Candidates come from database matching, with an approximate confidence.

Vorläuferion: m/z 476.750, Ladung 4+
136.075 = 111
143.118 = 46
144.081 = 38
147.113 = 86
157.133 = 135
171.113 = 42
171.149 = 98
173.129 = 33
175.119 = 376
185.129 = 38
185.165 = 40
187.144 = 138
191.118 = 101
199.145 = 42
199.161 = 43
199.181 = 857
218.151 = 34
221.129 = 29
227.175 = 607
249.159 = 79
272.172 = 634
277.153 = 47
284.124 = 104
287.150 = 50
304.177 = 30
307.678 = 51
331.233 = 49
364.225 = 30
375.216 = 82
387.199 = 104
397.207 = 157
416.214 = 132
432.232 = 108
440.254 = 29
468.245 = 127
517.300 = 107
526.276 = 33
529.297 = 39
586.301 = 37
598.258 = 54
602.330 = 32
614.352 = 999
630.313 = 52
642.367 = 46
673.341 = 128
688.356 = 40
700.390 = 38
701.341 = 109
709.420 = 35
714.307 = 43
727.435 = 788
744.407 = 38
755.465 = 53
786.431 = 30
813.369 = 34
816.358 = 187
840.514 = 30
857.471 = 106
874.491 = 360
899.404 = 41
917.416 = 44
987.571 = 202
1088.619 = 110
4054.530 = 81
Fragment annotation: y1 +R 175.12; y3 +PD 387.20; y7 874.49; y8 +I 987.57; y9 +T 1088.62; y10 2+ +D 602.33; y12 2+ +GD 688.36; b3 +AFR 375.22; b4 +G 432.23; b5 +P 529.30; b6 +G 586.30; b7 +D 701.34; b8 +D 816.36; b9 +T 917.42; y4-NH3 526.28; y5-NH3 673.34; y6-NH3 786.43; y7-NH3 857.47; b9-H2O 899.40; a2 191.12
Likeliest peptide: AFRGPGDDTIALFRPDR - confident, 99%
Elemental formula: C84H130N26O25
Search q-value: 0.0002
Organism: Verticillium dahliae
Order not fixed by the main ion series: A1-R3, A11-R14, P15-D16

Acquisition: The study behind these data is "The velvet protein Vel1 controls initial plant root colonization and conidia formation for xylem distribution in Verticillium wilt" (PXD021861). Biological source: Verticillium dahliae JR2. Experimental condition: strain: JR2; material: mycelium; medium: potato dextrose medium; time: 72 h growth; extract: GFP-Trap affinity pull-down. Enzyme used for proteolysis: trypsin. Note that the instrument was Q Exactive HF. Fragment m/z values are singly charged equivalents where a charge could be assigned, and as recorded otherwise.